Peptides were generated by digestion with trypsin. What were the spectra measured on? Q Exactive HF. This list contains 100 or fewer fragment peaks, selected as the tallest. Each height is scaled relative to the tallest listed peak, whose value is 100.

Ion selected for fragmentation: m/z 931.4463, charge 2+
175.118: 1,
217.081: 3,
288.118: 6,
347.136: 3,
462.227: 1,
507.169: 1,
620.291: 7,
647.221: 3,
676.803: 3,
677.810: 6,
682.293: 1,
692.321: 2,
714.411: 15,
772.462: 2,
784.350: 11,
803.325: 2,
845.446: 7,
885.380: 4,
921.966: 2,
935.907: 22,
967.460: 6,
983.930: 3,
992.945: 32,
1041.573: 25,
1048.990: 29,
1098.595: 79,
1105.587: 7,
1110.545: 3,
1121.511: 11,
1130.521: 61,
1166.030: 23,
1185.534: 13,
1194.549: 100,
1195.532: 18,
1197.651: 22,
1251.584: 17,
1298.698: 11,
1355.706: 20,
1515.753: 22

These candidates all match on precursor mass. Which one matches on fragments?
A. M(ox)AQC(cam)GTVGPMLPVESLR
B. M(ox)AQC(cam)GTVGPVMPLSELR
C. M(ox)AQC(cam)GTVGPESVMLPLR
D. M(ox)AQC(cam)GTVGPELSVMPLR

Answer: B

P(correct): 0.99
Annotation: 175.118 (y1) | 347.136 (b3) | 507.169 (b4) | 647.221 (b6-H2O) | 714.411 (y6) | 803.325 (b8-H2O) | 845.446 (y7) | 1041.573 (y9) | 1098.595 (y10) | 1197.651 (y11) | 1298.698 (y12) | 1355.706 (y13) | 1515.753 (y14)